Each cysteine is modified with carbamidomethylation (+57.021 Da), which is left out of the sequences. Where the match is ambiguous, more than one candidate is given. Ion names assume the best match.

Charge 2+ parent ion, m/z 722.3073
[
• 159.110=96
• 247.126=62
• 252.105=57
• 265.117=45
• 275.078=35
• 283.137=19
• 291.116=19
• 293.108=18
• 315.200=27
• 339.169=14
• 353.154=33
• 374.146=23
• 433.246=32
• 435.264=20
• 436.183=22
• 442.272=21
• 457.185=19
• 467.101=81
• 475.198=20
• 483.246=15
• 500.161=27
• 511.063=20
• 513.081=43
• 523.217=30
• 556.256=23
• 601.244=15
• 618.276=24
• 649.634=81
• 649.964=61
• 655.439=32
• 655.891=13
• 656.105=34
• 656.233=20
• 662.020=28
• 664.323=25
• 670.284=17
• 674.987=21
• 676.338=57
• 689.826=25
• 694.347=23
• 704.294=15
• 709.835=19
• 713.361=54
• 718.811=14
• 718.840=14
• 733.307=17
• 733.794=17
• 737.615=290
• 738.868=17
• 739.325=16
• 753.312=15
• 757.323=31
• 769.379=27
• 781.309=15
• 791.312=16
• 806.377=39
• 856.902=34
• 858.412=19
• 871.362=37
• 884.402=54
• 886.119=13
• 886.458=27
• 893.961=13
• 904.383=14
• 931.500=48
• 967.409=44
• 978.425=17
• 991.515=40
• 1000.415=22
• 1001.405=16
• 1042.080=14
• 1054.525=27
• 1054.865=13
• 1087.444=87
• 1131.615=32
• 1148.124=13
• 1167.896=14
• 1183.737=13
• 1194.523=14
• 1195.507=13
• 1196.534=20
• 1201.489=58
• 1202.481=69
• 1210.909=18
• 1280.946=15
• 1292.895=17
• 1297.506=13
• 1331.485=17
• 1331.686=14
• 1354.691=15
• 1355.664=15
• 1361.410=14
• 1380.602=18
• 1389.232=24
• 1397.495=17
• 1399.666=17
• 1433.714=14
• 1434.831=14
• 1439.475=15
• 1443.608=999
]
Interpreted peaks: 339.17 (b3-H2O+); 436.18 (y3+); 523.22 (y4+); 601.24 (y10++); 670.28 (y5+); 757.32 (y6+); 871.36 (y7+); 904.38 (b8-NH3+); 1000.42 (y8+); 1087.44 (y9+); 1201.49 (y10+); 1297.51 (b11+); 1443.61 (parent+)
Rank 1: EINSENSFSCEK, 90%
Calculated mass: 1442.5984 Da | Precursor error: +1.2 ppm | Explained intensity: 34% | Cleavages seen: 9 of 11 | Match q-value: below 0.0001 | Precursor neutral mass: 1442.600 Da | Residues whose order the peaks leave open: E1-I2, C10-E11

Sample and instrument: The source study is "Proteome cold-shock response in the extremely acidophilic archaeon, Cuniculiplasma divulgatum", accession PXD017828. The analysed material came from Cuniculiplasma divulgatum. The sample: strain: S5 (JCM 30642T); material: cells; medium: modified DSMZ medium 88. Proteolytic enzyme: trypsin.